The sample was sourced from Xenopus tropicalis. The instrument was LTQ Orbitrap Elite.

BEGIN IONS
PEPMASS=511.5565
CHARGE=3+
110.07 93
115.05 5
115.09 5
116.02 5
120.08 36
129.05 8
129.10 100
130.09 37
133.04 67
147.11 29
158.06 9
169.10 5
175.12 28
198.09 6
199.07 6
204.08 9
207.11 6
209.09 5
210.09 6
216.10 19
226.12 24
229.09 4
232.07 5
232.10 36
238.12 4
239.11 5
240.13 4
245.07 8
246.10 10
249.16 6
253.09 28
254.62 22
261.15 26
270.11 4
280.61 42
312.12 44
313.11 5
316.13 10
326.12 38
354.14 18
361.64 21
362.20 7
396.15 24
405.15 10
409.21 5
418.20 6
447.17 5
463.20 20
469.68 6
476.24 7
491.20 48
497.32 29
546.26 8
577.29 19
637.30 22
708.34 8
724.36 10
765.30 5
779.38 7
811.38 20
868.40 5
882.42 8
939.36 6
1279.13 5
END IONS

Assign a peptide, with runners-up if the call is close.
1. HDTHC(cam)ASFTNTNK, probability 0.99

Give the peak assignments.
{"y1": 147.11, "y2": 261.15, "y3": 362.20, "y4": 476.24, "y5": 577.29, "y6": 724.36, "y7": 811.38, "y8": 882.42, "b2": 253.09, "b3": 354.14, "b4": 491.20, "b4^2": 246.10, "b5^2": 326.12, "b6^2": 361.64, "b7^2": 405.15, "y1-H2O": 129.10, "y1-NH3": 130.09, "b7-H2O^2": 396.15, "b8-H2O^2": 469.68, "a4": 463.20, "TN-H2O internal": 198.09, "C(cam)A-CO internal": 204.08, "TN internal": 216.10, "C(cam)A internal": 232.07, "TH internal": 239.11, "imm(H)": 110.07, "imm(F)": 120.08, "imm(C(cam))": 133.04}

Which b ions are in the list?
b2, b3, b4, b5, b6 and b7.

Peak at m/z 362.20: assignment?
The ion at m/z 362.20 is y3, corresponding to the last 3 residues (TNK), charge 1+.

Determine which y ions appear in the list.
y1, y2, y3, y4, y5, y6, y7 and y8.